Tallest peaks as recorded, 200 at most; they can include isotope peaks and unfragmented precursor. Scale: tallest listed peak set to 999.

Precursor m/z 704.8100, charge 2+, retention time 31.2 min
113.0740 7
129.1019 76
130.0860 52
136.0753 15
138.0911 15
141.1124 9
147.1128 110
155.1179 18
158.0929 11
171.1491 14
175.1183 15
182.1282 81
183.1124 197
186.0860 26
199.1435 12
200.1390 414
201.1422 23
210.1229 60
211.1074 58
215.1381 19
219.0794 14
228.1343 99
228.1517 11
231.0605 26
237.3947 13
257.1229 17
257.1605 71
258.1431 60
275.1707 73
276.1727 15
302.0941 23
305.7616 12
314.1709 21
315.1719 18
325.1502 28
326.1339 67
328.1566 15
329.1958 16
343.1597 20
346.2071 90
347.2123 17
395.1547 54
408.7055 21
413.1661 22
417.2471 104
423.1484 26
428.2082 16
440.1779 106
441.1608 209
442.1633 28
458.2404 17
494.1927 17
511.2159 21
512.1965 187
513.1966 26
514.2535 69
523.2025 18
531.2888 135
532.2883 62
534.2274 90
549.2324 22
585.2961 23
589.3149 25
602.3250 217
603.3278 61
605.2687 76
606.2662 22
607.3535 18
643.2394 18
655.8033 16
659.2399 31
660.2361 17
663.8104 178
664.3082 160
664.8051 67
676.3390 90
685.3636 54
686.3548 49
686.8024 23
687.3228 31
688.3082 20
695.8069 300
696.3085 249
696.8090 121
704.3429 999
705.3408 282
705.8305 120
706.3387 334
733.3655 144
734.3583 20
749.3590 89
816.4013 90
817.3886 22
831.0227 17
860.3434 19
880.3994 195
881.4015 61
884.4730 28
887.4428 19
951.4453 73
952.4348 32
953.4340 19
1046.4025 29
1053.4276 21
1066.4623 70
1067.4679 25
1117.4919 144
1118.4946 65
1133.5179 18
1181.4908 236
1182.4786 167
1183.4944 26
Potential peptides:
* QVDDAMM[+15.9949]ANAAQK (prob. 75%)
* QVDDAM[+15.9949]MANAAQK (prob. 25%)
Localization is not certain.
Protein: Asparagine synthetase [glutamine-hydrolyzing] (ASNS, P08243) | Location: 492-504
Peak labels, assuming the first: 200.1390 a2; 695.8069 p-H2O++; 696.3085 p-H2O++ isotope; 1181.4908 y11; 602.3250 y6; 441.1608 b4-NH3; 880.3994 y8; 512.1965 b5-NH3; 1117.4919 y11-CH4SO; 531.2888 y5; 696.8090 p-H2O++ 2nd isotope; 147.1128 y1; 440.1779 b4-H2O; 417.2471 y4; 228.1343 b2; 816.4013 y8-CH4SO; 346.2071 y3; 749.3590 y7; 129.1019 y1-H2O; 951.4453 y9; 275.1707 y2; 257.1605 y2-H2O; 1066.4623 y10; 326.1339 b3-NH3; 1118.4946 y11-CH4SO isotope; 532.2883 y5 isotope; 603.3278 y6 isotope; 881.4015 y8 isotope; 210.1229 b2-H2O; 258.1431 y2-NH3; 211.1074 b2-NH3; 685.3636 y7-CH4SO; 130.0860 y1-NH3; 442.1633 b4-NH3 isotope; 325.1502 b3-H2O; 513.1966 b5-NH3 isotope; 231.0605 internal-DD; 186.0860 internal-AN; 1067.4679 y10 isotope; 201.1422 a2 isotope; 585.2961 y6-NH3; 511.2159 b5-H2O; 343.1597 b3; 887.4428 y9-CH4SO; 643.2394 b6-NH3; 257.1229 internal-ANA; 347.2123 y3 isotope; 276.1727 y2 isotope; 219.0794 internal-M[+15.9949]A; 158.0929 internal-AN-CO

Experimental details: Sample species: Homo sapiens. Fragmentation by HCD.